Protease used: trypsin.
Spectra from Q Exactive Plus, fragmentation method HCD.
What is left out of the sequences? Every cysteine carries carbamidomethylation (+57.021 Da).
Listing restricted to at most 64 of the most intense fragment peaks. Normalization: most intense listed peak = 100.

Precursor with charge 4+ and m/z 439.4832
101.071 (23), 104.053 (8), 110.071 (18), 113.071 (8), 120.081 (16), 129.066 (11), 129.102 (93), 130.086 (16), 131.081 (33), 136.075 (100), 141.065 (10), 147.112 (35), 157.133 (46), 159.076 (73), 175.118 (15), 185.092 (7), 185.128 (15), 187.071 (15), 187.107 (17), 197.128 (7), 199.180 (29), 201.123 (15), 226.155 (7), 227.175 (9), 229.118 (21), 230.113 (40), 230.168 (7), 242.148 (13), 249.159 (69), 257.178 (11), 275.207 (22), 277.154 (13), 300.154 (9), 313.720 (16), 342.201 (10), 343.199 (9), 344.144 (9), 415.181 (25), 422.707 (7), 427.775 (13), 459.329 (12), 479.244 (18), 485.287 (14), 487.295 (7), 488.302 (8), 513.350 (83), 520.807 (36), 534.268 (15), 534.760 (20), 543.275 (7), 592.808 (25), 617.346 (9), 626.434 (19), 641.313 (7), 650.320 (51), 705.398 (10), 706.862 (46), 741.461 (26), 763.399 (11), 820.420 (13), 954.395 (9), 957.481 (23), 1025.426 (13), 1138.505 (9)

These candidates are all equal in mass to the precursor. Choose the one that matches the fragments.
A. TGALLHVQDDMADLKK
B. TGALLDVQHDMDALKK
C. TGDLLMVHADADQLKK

The answer is B. Compare the matched b and y ions: 10 for A, 16 for B and 3 for C.

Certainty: high
Ions assigned:
y1-H2O: 129.102
b2: 159.076
y11²⁺: 650.320
y12²⁺: 706.862
b3: 230.113
y1: 147.112
a2: 131.081
y10²⁺: 592.808
Q immonium: 101.071
y8: 957.481
y2: 275.207
y9-NH3²⁺: 534.760
y8²⁺: 479.244
H immonium: 110.071
y1-NH3: 130.086
y9-H2O²⁺: 534.268
y7: 820.420
internal GAL: 242.148
y4: 459.329
y13²⁺: 763.399
b2-H2O: 141.065
internal LLD: 342.201
y6: 705.398
internal DAL: 300.154
b4: 343.199
M immonium: 104.053
y4²⁺: 230.168
y11-H2O²⁺: 641.313
y9²⁺: 543.275